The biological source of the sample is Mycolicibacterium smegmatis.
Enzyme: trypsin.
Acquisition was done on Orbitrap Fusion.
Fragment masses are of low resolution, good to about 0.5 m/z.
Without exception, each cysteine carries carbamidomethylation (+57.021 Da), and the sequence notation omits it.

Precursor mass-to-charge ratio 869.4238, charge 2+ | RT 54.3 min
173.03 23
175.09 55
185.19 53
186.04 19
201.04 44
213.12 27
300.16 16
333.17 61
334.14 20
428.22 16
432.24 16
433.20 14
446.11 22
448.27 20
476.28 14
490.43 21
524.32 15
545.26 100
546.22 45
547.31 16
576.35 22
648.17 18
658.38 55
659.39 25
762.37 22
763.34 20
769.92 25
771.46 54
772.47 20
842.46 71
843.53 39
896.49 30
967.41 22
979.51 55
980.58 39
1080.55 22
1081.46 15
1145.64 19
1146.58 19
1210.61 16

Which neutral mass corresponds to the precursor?
1736.833 Da, which is the difference m/z − 1.00728 multiplied by 2.

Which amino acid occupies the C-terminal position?
Arginine (R).

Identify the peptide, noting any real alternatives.
AEAGDSDLHALLPDSAR
Confidence in the match: high

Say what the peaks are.
- 173.03: a2
- 175.09: y1
- 201.04: b2
- 333.17: y3
- 448.27: y4
- 490.43: y9(2+)
- 545.26: y5
- 546.22: y5+i
- 648.17: y12(2+)
- 658.38: y6
- 659.39: y6+i
- 771.46: y7
- 772.47: y7+i
- 842.46: y8
- 843.53: y8+i
- 896.49: b9
- 967.41: b10
- 979.51: y9
- 980.58: y9+i
- 1080.55: b11
- 1081.46: b11+i

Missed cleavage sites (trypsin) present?
Missed cleavages: none.

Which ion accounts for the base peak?
Identity of m/z 545.26: y5 - the last 5 residues (PDSAR), charge 1+.

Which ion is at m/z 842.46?
The ion y8 accounts for m/z 842.46: the last 8 residues (ALLPDSAR), charge 1+.

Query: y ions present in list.
y1, y3, y4, y5, y6, y7, y8, y9 and y12.